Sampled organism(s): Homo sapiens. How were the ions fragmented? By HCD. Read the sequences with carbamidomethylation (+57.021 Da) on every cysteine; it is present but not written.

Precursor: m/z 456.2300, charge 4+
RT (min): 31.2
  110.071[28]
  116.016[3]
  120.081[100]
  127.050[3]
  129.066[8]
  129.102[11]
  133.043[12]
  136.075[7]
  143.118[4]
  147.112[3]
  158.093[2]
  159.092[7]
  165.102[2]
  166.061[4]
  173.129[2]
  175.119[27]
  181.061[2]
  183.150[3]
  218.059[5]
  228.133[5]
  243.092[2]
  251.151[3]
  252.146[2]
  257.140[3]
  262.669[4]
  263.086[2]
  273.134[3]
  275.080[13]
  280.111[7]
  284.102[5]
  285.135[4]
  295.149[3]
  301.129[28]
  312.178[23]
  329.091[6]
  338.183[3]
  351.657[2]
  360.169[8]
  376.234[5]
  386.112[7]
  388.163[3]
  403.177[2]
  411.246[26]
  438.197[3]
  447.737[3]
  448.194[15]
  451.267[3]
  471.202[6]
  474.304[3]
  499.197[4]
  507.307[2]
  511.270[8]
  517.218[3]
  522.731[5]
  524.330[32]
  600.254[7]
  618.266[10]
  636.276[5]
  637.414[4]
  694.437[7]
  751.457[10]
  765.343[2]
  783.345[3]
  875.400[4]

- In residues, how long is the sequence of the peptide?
  15 residues.

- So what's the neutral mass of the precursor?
  1820.891 Da = 4 × (m/z − 1.00728).

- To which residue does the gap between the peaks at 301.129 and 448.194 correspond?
  Spacing 147.065 -> phenylalanine (F), residue mass 147.068.

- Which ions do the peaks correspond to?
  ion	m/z
y1 +R	175.119
y2 +H	312.178
y3 +V	411.246
y4 +L	524.330
y4(2+)	262.669
y5 +I	637.414
y6 +G	694.437
y7 +G	751.457
y7(2+)	376.234
b2 +YH	301.129
b3 +F	448.194
b5 +ST	636.276
b6 +F	783.345
y1-NH3	158.093
y2-NH3	295.149
y4-NH3	507.307
y8-NH3(2+)	447.737
b4-H2O	517.218
b5-H2O	618.266
a2	273.134
int CG	218.059
int GGI	228.133
int HF-CO	257.140
int CGG	275.080
int HF	285.135
int CGGI	388.163
H immonium	110.071
F immonium	120.081
C(cam) immonium	133.043
Y immonium	136.075

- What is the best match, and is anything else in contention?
  YHFSTFQCGGILVHR
Chance of being right: 0.90

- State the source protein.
  Kallikrein-1 (KLK1, P06870), residues 43 to 57.

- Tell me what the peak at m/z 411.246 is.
  The ion y3 accounts for m/z 411.246: the last 3 residues (VHR), charge 1+.

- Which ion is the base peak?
  The ion at m/z 120.081 is F immonium, corresponding to the immonium ion of phenylalanine.